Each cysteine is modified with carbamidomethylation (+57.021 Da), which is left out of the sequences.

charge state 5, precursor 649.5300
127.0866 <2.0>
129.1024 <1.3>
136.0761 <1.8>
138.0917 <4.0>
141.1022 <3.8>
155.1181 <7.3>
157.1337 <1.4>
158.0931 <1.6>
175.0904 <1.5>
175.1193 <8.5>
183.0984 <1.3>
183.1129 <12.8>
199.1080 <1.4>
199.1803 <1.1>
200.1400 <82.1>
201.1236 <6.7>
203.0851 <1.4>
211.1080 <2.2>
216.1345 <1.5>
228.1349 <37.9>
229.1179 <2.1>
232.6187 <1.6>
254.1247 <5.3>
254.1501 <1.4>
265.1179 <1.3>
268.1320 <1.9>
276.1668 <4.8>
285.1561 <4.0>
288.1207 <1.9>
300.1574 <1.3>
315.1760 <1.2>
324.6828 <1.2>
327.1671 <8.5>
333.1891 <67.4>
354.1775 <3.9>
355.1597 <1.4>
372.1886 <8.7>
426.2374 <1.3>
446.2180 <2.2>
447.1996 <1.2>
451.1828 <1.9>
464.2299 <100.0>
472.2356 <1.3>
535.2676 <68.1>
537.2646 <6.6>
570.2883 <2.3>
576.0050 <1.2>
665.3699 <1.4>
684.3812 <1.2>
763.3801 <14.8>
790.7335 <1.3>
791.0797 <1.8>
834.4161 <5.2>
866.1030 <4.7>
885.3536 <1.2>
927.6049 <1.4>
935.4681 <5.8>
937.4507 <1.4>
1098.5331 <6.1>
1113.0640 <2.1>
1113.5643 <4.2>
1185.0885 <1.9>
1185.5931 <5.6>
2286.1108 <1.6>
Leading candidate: NLGSPTQVISKPESKEEHAIYTADLAMGTR, probable
Mods: none
Elemental formula: C139H227N39O48S
Calculated mass: 3242.6241 Da
Mass error: -3.2 ppm
Intensity explained: 88%
Bond coverage: 14 of 29
Source protein: TERF1-interacting nuclear factor 2 (TINF2, Q9BSI4)
Neutral mass: 3242.614 Da
Residues whose order the peaks leave open: N1-L2, P5-T6, Q7-I20
Assignments: 136.0761 Imm-Y, 158.0931 y_1-NH3, 175.0904 internal AM-CO, 175.1193 y_1, 183.1129 internal IS-H2O, 199.1080 internal PT, 200.1400 a_2, 201.1236 internal IS, 203.0851 internal AM, 211.1080 b_2-NH3, 216.1345 internal SK, 228.1349 b_2, 229.1179 internal DL, 232.6187 y_4 2+, 265.1179 internal YT, 276.1668 y_2, 285.1561 b_3, 288.1207 internal TAD, 300.1574 internal ADL, 315.1760 y_3-H2O, 324.6828 y_6 2+, 327.1671 internal PTQ, 333.1891 y_3, 354.1775 b_4-H2O, 355.1597 b_4-NH3, 372.1886 b_4, 426.2374 internal PTQV, 446.2180 y_4-H2O, 447.1996 y_4-NH3, 451.1828 internal YTAD, 464.2299 y_4, 535.2676 y_5, 570.2883 b_6, 763.3801 y_7, 834.4161 y_8, 866.1030 b_24 3+, 935.4681 y_9, 1098.5331 y_10

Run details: Organism: Homo sapiens. The digesting enzyme was trypsin. The method of fragmentation was HCD.